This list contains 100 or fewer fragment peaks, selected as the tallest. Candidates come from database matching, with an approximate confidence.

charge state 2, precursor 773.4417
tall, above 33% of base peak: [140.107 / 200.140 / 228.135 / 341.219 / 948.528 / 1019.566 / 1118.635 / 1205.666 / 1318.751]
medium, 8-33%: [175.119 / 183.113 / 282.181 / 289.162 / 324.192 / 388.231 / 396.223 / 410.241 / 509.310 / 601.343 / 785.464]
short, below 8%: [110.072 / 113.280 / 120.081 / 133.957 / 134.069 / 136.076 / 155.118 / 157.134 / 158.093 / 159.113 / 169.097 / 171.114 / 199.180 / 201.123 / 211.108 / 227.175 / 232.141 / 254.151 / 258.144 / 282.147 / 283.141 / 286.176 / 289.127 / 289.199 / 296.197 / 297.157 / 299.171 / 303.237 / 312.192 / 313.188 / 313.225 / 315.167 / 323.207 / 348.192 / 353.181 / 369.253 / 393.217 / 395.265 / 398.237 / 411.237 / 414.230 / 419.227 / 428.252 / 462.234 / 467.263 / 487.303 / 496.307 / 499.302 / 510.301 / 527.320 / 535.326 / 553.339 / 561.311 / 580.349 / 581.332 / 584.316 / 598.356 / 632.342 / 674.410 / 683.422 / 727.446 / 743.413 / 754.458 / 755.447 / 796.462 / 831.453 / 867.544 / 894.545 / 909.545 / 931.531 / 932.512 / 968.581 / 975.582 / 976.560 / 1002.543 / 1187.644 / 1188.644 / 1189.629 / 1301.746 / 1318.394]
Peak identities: 175.119 = y1+ +R; 232.141 = y2+ +G; 289.162 = y3+ +G; 388.231 = y4+ +V; 487.303 = y5+ +V; 601.343 = y6+ +N; 785.464 = y7+ +K[Propionyl]; 948.528 = y8+ +Y; 1019.566 = y9+ +A; 1118.635 = y10+ +V; 1205.666 = y11+ +S; 1318.751 = y12+ +L; 228.135 = b2+ +NL; 341.219 = b3+ +L; 428.252 = b4+ +S; 527.320 = b5+ +V; 598.356 = b6+ +A; 158.093 = y1-NH3+; 584.316 = y6-NH3+; 1002.543 = y9-NH3+; 1188.644 = y11-NH3+; 211.108 = b2-NH3+; 323.207 = b3-H2O+; 324.192 = b3-NH3+; 410.241 = b4-H2O+; 509.310 = b5-H2O+; 580.349 = b6-H2O+; 581.332 = b6-NH3+; 743.413 = b7-H2O+; 200.140 = a2+; 313.225 = a3+; 171.114 = internal VA; 183.113 = internal LS-H2O; 199.180 = internal LL-CO; 201.123 = internal LS; 227.175 = internal LL; 258.144 = internal SVA; 299.171 = internal K[Propionyl]N; 313.188 = internal NVV; 348.192 = internal YK[Propionyl]; 419.227 = internal AYK[Propionyl]; 462.234 = internal YK[Propionyl]N; 136.076 = immonium Y
Best match: NLLSVAYK[Propionyl]NVVGGR
Assignment confidence: highly likely, 90%
Formula: C69H116N20O20
Species: Homo sapiens
Observed mass: 1544.869 Da

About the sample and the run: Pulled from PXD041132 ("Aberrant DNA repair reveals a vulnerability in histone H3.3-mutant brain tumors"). This sample is of Homo sapiens origin. The proteins underwent trypsin digestion. The measurements used Q Exactive HF as the mass spectrometer and HCD for fragmentation.